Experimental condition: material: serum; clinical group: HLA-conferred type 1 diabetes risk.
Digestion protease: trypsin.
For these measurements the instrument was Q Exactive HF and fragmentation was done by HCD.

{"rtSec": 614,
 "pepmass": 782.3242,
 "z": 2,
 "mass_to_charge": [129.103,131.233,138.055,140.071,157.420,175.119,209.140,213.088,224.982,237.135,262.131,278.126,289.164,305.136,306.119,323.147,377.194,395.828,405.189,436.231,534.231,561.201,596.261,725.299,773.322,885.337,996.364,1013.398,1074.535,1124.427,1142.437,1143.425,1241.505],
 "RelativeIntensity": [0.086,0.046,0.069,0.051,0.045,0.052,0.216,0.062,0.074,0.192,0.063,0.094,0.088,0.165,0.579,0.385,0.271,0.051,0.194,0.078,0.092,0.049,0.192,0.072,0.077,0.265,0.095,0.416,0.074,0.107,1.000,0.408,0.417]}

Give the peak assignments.
  175.119 y1
  289.164 y3
  436.231 y4
  596.261 y5
  725.299 y6
  885.337 y7
  1013.398 y8
  1142.437 y9
  1241.505 y10
  323.147 b3
  996.364 y8-17
  1124.427 y9-18
  305.136 b3-18
  306.119 b3-17
  405.189 b4-17
  534.231 b5-17
  773.322 precursor-18(2+)
  209.140 int(HV-28)
  237.135 int(HV)

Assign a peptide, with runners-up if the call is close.
QGHVEQC(cam)EC(cam)FGGR
Confidence in the match: 0.99